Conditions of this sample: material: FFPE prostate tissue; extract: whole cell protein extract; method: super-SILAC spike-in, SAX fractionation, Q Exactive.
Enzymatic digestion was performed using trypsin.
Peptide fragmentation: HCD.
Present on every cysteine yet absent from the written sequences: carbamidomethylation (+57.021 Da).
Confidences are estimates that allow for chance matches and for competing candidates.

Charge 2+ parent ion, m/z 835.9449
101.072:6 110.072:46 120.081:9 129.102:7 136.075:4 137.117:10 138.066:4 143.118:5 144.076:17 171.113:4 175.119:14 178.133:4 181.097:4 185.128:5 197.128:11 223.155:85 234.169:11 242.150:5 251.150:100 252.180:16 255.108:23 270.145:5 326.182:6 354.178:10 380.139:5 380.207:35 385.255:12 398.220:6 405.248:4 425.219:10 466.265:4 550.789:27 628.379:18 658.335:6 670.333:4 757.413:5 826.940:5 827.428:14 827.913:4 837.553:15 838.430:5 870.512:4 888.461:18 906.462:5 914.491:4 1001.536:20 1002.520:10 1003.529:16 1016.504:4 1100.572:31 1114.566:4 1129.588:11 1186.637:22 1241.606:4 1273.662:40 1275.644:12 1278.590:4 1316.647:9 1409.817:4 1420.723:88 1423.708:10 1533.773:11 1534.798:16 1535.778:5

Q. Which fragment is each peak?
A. Imm-Q at 101.07, Imm-H at 110.07, Imm-F at 120.08, y1 at 175.12, int VP at 197.13, a2 at 223.16, int QL at 242.15, b2 at 251.15, b3-H2O at 380.21, y3 at 385.26, b3 at 398.22, y6 at 628.38, b6 at 670.33, y7 at 757.41, precursor-H2O(2+) at 826.94, precursor-NH3(2+) at 827.43, y8 at 888.46, y9 at 1001.54, y10 at 1129.59, y11 at 1186.64, y12 at 1273.66, y13 at 1420.72

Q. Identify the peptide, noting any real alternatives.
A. HLFSGQLMEGSVPIR (prob. 0.90)